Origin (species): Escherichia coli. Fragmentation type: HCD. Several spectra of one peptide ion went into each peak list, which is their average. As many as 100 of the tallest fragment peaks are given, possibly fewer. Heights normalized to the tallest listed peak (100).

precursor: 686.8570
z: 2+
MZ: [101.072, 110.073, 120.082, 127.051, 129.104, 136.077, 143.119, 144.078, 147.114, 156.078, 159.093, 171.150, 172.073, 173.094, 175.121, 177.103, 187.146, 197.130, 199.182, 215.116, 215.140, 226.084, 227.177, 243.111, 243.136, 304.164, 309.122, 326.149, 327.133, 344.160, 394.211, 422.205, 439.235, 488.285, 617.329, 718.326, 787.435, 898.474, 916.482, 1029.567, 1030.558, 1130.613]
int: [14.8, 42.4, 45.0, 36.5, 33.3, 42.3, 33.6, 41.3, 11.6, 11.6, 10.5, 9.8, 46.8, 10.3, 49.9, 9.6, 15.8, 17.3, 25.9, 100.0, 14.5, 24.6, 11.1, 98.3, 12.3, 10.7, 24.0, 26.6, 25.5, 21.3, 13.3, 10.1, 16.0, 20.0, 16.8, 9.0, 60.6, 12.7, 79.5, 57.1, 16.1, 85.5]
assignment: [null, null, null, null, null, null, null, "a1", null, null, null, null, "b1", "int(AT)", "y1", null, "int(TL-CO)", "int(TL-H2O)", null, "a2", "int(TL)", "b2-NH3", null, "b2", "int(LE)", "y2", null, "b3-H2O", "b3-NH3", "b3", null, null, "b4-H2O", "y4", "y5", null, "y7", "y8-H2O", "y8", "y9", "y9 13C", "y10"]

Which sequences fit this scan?
[+57.0215]-NATLEVAEALER [very high, 99%]

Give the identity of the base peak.
The identity of the m/z 215.116 peak is a2: the first 2 residues (NA), charge 1+, minus CO.

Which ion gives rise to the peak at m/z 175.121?
The ion y1 gives the peak at m/z 175.121; it corresponds to the last residue (R), charge 1+.